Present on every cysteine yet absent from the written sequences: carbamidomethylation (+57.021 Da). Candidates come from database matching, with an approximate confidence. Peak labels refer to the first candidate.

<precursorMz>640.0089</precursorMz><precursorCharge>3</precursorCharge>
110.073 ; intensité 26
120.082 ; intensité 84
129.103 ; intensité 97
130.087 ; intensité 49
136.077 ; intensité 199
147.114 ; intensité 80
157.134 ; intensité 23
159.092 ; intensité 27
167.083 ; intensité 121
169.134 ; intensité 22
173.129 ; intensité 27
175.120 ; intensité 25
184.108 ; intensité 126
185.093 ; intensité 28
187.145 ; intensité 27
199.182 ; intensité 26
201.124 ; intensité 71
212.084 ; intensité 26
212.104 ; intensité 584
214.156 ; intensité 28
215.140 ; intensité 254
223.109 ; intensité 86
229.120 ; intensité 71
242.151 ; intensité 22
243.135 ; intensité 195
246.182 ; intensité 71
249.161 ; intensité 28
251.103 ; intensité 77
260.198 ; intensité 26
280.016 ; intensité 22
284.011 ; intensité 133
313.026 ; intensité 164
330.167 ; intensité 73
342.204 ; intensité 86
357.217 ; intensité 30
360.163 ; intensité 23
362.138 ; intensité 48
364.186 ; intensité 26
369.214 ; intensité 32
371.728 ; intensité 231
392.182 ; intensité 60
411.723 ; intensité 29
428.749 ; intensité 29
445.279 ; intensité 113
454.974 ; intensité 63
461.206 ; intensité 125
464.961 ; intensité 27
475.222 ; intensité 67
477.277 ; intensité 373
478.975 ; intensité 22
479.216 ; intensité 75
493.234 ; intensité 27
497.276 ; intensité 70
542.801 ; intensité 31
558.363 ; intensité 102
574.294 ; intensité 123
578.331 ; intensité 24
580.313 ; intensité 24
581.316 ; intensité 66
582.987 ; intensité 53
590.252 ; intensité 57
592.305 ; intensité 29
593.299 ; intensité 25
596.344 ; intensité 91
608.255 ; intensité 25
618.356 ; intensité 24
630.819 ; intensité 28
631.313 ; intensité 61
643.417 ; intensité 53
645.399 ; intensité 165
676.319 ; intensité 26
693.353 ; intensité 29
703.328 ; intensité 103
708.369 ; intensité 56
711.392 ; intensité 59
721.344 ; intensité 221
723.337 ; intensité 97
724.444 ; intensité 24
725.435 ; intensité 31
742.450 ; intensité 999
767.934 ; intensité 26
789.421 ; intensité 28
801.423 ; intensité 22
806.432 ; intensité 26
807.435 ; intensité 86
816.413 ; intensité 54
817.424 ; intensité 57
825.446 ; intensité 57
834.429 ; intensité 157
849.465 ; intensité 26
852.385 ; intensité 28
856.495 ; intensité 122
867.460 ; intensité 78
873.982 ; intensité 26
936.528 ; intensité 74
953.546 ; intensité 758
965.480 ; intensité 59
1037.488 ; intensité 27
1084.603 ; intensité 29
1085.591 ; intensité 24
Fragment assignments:
ion	m/z
y(1)	147.114
y(2)	246.182
y(4)	445.279
y(5)	558.363
y(6)	645.399
y(7)	742.450
y(7)(2+)	371.728
y(8)	856.495
y(8)(2+)	428.749
y(9)	953.546
y(9)(2+)	477.277
y(10)(2+)	542.801
b(2)	243.135
b(3)	330.167
b(4)	493.234
b(6)	721.344
b(7)	834.429
y(1)-H2O	129.103
y(1)-NH3	130.087
y(3)-NH3	357.217
y(7)-H2O	724.444
y(9)-NH3	936.528
b(4)-H2O	475.222
b(6)-H2O	703.328
b(7)-H2O	816.413
a(2)	215.140
a(6)	693.353
a(7)	806.432
internal-PS-H2O	167.083
internal-SL-CO	173.129
internal-PN-CO	184.108
internal-PS	185.093
internal-SL	201.124
internal-PN	212.104
internal-SY-CO	223.109
internal-LD	229.120
internal-SY	251.103
internal-LDL	342.204
internal-DLM	360.163
internal-SYL	364.186
internal-PSLA	369.214
internal-YLD	392.182
internal-SYLD	479.216
internal-PSLAQ	497.276
internal-PNPSLA	580.313
internal-PSLAQV	596.344
imm(Y)	136.077
b(7)-H2O iso1	817.424
Putative IDs:
* LESYLDLMPNPSLAQVK	high
Modifications: none; Chemical formula: C86H140N20O27S; Precursor error: +6.8 ppm; Matched intensity: 73%; Backbone bonds with an ion: 13 of 16; Source protein: HAUS augmin-like complex subunit 1 (HAUS1, Q96CS2); Location: 238-254; Protein's organism: Homo sapiens; Neutral mass: 1917.005 Da; Stretches of unproven order: L1-E2, L5-D6, A14-Q15

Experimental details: The sample is from Homo sapiens. Peptides were produced with trypsin as the protease. MS/MS fragmentation: HCD.